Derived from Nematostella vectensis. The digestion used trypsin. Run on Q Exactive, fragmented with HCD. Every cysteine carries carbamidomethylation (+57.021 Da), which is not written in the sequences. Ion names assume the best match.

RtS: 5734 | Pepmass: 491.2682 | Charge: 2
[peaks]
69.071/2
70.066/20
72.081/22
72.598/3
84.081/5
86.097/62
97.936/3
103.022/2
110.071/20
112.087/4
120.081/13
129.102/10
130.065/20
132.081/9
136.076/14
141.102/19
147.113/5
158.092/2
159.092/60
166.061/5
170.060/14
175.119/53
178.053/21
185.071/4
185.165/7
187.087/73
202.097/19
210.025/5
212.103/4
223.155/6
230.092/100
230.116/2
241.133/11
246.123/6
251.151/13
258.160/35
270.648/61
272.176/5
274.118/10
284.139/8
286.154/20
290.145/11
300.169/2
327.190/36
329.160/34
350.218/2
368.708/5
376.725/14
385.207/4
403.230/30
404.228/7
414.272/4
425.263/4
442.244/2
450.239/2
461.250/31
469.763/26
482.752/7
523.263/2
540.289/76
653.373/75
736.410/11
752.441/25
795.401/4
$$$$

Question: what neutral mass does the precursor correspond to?
980.522 Da, found by subtracting 1.00728 from the m/z and multiplying the difference by 2.

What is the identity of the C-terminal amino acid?
R, that is, arginine.

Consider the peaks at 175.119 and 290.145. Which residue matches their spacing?
The gap is 115.026, which matches aspartate (D), residue mass 115.027.

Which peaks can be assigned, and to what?
y1 +R at 175.119; y2 +D at 290.145; y3 +I at 403.230; y4 +H at 540.289; y4++ at 270.648; y5 +I at 653.373; y5++ at 327.190; y6 +V at 752.441; y6++ at 376.725; b1 +(+43.01)-W at 230.092; b2 +V at 329.160; b3 +I at 442.244; y1-NH3 at 158.092; y4-NH3 at 523.263; a1 at 202.097; prec-NH3++ at 482.752; internal IH-CO at 223.155; internal IH at 251.151; internal VIH at 350.218; V immonium at 72.081; L/I immonium at 86.097; H immonium at 110.071; R-NH3 immonium at 112.087; W immonium at 159.092

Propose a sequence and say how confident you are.
(+43.01)-WVIHIDR
Probability: 0.90

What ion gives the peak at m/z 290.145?
m/z 290.145 is due to y2, that is, the last 2 residues (DR), charge 1+.

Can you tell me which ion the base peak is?
The peak at m/z 230.092 is b1: the first residue (W), charge 1+.

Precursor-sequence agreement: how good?
The theoretical value, m/z 491.2669, yields a relative error of +2.7 ppm.

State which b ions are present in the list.
b1, b2 and b3.